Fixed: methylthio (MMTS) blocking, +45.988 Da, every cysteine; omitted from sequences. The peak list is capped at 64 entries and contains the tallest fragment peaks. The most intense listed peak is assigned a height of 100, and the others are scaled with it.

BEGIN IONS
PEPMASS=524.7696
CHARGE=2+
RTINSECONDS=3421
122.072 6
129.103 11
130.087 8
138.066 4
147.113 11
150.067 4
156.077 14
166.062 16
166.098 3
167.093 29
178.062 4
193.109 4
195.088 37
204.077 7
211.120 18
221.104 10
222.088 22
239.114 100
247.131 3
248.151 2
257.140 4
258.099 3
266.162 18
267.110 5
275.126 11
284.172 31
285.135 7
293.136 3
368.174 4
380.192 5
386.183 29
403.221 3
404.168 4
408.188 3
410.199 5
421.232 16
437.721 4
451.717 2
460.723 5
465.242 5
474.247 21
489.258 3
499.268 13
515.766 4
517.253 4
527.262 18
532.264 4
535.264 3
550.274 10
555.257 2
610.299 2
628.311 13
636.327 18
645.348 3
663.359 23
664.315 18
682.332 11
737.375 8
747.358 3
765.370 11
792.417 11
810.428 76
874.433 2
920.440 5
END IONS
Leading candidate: THFIEHHK
Chance of being right: 99%
Elemental formula: C48H69N15O12; Calculated mass: 1047.5250 Da; Precursor mass error: -0.3 ppm; Order taken from the database: none
Peak identities:
| m/z | ion |
|---|---|
| 147.113 | y1 |
| 284.172 | y2 |
| 421.232 | y3 |
| 550.274 | y4 |
| 663.359 | y5 |
| 810.428 | y6 |
| 474.247 | y7^2 |
| 239.114 | b2 |
| 386.183 | b3 |
| 499.268 | b4 |
| 628.311 | b5 |
| 765.370 | b6 |
| 451.717 | b7^2 |
| 129.103 | y1-18 |
| 130.087 | y1-17 |
| 266.162 | y2-18 |
| 403.221 | y3-18 |
| 532.264 | y4-18 |
| 645.348 | y5-18 |
| 792.417 | y6-18 |
| 465.242 | y7-18^2 |
| 221.104 | b2-18 |
| 368.174 | b3-18 |
| 610.299 | b5-18 |
| 747.358 | b6-18 |
| 211.120 | a2 |
| 737.375 | a6 |
| 515.766 | p-18^2 |
| 247.131 | internal HH-28 |
| 257.140 | internal HF-28 |
| 267.110 | internal EH |
| 275.126 | internal HH |
| 285.135 | internal HF |
| 380.192 | internal IEH |
| 404.168 | internal EHH |
| 517.253 | internal IEHH |
| 527.262 | internal HFIE |

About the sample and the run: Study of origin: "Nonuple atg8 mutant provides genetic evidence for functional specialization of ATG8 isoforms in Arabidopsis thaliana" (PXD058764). The sample was prepared from Arabidopsis thaliana. Sample conditions: strain: Col-0; material: seedlings, 7-day-old; extract: streptavidin pull-down of biotinylated proteins, on-bead trypsin digest. Protein digestion was performed with trypsin. The measurements used Orbitrap Exploris 480 as the mass spectrometer and HCD for fragmentation.